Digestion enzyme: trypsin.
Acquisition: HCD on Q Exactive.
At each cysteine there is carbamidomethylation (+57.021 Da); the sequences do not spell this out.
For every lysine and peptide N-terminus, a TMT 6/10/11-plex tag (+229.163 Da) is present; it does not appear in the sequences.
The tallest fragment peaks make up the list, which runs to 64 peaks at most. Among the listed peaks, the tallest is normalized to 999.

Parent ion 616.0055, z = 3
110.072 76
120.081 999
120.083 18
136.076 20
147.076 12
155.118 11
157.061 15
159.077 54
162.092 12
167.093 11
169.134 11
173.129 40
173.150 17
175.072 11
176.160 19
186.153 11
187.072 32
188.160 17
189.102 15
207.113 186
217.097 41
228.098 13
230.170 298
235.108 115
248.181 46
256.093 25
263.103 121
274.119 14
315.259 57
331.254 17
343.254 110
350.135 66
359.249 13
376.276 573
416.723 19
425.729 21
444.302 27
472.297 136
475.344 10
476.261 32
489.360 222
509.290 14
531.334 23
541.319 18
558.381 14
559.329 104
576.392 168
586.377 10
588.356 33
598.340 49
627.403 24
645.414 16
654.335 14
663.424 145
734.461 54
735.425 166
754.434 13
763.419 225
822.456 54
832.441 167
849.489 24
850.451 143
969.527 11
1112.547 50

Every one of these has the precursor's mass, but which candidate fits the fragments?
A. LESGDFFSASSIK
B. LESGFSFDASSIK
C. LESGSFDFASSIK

Chosen: B (LESGFSFDASSIK).

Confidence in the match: 0.99
Assigned peaks:
ion	m/z
imm(F)	120.081
int(SS-28)	147.076
int(SS-18)	157.061
int(AS)	159.077
int(SS)	175.072
int(DA)	187.072
int(FS-28)	207.113
int(FS-18)	217.097
intact tag	230.170
int(FS)	235.108
int(FD)	263.103
a1	315.259
b1	343.254
int(SFD)	350.135
y1-17	359.249
y1	376.276
a2	444.302
b2	472.297
y2	489.360
a3	531.334
b3-18	541.319
y3-18	558.381
b3	559.329
y3	576.392
b4-18	598.340
y4-18	645.414
y4	663.424
y5	734.461
a5	735.425
b5	763.419
a6	822.456
b6-18	832.441
y6	849.489
b6	850.451
b8	1112.547